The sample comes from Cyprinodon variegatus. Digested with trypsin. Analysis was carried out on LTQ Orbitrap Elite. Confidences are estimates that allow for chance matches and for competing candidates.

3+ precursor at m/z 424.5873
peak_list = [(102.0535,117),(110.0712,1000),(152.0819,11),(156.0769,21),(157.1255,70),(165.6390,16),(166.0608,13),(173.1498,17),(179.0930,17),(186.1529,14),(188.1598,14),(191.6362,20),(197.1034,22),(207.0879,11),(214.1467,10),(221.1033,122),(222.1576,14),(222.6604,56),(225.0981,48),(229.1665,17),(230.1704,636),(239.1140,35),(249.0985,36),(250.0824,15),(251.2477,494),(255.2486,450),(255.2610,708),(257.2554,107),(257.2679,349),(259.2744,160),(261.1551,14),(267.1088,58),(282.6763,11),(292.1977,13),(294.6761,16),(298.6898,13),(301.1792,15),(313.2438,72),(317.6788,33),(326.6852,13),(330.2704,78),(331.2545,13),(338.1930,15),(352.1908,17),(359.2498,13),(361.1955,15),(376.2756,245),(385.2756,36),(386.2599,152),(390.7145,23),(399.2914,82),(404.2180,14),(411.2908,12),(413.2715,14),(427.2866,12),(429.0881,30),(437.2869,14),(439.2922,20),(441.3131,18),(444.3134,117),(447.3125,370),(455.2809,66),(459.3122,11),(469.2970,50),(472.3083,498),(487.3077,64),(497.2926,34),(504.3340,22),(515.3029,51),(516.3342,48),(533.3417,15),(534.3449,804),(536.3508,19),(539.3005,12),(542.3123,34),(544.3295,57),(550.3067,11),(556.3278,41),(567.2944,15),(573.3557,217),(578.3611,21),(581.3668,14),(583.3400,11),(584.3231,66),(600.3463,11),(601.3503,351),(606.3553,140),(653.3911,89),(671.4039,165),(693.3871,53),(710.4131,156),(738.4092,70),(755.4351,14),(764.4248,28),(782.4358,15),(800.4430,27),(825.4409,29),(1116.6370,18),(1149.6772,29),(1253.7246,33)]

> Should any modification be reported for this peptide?
Yes, report a TMT 6/10/11-plex tag on K2 and a TMT 6/10/11-plex tag on K7.

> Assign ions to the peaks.
376.2756 is y1 +K(+229.16); 447.3125 is y2 +A; 534.3449 is y3 +S; 671.4039 is y4 +H; 800.4430 is y5 +E; 472.3083 is b2 +NK(+229.16); 601.3503 is b3 +E; 301.1792 is b3^2; 738.4092 is b4 +H; 825.4409 is b5 +S; 359.2498 is y1-17; 516.3342 is y3-18; 653.3911 is y4-18; 782.4358 is y5-18; 455.2809 is b2-17; 583.3400 is b3-18; 584.3231 is b3-17; 361.1955 is b4-17^2; 404.2180 is b5-18^2; 444.3134 is a2; 573.3557 is a3; 710.4131 is a4; 197.1034 is internal-HS-28; 207.0879 is internal-HS-18; 225.0981 is internal-HS; 239.1140 is internal-EH-28; 249.0985 is internal-EH-18; 267.1088 is internal-EH; 459.3122 is internal-K(+229.16)E-28; 469.2970 is internal-K(+229.16)E-18; 487.3077 is internal-K(+229.16)E; 102.0535 is E immonium; 110.0712 is H immonium; 230.1704 is intact tag

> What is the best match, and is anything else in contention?
NK(+229.16)EHSAK(+229.16) (98%)

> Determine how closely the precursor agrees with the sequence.
Calculation gives m/z 424.5873, hence an error of +0.1 ppm.

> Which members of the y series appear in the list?
y1, y2, y3, y4 and y5.

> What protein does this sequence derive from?
D-dopachrome decarboxylase (A0A3Q2CSB7), residues 74 to 80.